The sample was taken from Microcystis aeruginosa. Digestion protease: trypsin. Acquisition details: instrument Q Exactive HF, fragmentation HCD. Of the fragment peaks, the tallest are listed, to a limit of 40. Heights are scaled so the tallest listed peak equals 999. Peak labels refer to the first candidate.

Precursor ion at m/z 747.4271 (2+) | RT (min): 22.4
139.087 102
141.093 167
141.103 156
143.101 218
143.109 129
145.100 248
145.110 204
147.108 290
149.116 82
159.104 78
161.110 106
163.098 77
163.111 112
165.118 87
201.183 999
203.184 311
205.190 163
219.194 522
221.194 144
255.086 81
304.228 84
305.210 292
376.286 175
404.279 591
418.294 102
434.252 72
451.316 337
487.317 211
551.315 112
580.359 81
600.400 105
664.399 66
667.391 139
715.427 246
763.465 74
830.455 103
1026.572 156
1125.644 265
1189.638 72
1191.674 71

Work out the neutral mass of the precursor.
Mass (neutral) 1492.840 Da, computed as (m/z − 1.00728) × 2.

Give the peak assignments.
- 404.279: b1
- 451.316: y1
- 305.210: intact tag
- 715.427: parent-CH4SO++
- 487.317: b2-CH4SO
- 376.286: a1
- 1026.572: y6-CH4SO
- 667.391: y3
- 551.315: b2
- 600.400: b3-CH4SO
- 830.455: y4
- 580.359: y2
- 763.465: b4-CH4SO
- 664.399: b3

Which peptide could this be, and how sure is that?
[iTRAQ8plex]-VM[Oxidation]LYSEK[iTRAQ8plex] (prob. 99%)